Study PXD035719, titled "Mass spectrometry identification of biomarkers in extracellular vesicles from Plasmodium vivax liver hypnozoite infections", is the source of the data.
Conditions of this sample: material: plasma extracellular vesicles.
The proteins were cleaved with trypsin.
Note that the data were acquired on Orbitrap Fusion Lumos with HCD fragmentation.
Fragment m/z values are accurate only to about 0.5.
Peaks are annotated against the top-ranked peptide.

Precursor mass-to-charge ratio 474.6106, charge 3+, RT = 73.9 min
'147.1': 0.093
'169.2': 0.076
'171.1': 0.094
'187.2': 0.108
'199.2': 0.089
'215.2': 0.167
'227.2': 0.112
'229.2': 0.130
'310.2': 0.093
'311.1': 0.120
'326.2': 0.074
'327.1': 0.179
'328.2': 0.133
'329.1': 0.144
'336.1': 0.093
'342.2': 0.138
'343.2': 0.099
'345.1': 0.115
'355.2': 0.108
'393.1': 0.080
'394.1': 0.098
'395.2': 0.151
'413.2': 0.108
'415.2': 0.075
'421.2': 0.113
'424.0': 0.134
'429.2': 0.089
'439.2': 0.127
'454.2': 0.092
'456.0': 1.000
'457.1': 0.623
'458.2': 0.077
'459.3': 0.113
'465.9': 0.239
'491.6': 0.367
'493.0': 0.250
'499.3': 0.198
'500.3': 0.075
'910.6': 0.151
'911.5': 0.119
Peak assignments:
y1 147.1
a2 187.2
b2 215.2
b3-H2O 310.2
y4 454.2
y8 2+ 456.0
y9 2+ 491.6
y8 910.6
Putative IDs:
- VDLLAPM[Oxidation]IVHGIK, probability 99%
Molecular formula: C65H112N16O17S; Matched intensity: 32%; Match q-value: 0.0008; Order not fixed by the main ion series: V1-D2, P6-V9, H10-I12